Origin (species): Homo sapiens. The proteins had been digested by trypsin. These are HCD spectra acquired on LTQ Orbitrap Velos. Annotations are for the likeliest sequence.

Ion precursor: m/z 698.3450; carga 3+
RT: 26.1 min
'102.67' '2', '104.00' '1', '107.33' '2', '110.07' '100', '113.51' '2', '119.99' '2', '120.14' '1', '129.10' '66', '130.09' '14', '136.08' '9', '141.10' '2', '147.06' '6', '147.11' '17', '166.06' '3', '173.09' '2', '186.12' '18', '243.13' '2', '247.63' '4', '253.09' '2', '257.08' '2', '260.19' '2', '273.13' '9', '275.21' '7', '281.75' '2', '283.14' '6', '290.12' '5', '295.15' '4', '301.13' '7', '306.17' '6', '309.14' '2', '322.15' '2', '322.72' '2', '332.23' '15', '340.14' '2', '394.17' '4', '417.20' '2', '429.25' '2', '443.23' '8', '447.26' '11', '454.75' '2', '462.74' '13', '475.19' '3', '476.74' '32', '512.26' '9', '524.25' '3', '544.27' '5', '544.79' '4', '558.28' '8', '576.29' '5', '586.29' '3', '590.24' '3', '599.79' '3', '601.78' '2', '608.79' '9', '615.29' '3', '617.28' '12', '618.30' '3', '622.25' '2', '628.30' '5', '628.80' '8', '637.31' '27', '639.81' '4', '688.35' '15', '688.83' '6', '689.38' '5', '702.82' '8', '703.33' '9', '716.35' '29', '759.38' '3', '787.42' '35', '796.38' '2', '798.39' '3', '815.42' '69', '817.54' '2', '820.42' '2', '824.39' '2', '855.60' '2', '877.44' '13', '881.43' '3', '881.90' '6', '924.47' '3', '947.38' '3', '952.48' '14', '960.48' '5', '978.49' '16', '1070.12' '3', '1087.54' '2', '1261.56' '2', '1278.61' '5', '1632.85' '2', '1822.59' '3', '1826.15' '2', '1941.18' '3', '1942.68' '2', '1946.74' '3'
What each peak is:
Imm-H	110.07
b7	815.42
y1-H2O	129.10
a7	787.42
b8++	476.74
b6	716.35
b11++	637.31
int GK	186.12
y1	147.11
y9	978.49
y3	332.23
a6	688.35
y1-NH3	130.09
b8	952.48
y8	877.44
b5	617.28
y4	447.26
b10++	608.79
int HY-CO	273.13
Imm-Y	136.08
b12++ isotope	703.33
b11-NH3++	628.80
b4	443.23
b12++	702.82
b9++	558.28
y2	275.21
int HY	301.13
y11	1278.61
y9-H2O	960.48
y5	576.29
int TGM	290.12
y6	689.38
b11-H2O++	628.30
y11++	639.81
b7-NH3	798.39
b10-H2O++	599.79
y7	820.42
int LE	243.13
Top hit: RGQTC(pam)VVHYTGMLEDGKK (strong, 90%)
PTMs: propionamide on C5; Formula: C88H145N27O28S2; Explained intensity: 78%; Bond coverage: 14 of 17; Protein match: Peptidyl-prolyl cis-trans isomerase FKBP1A (FKBP1A, P62942); Observed mass: 2092.013 Da; Residues whose order the peaks leave open: R1-T4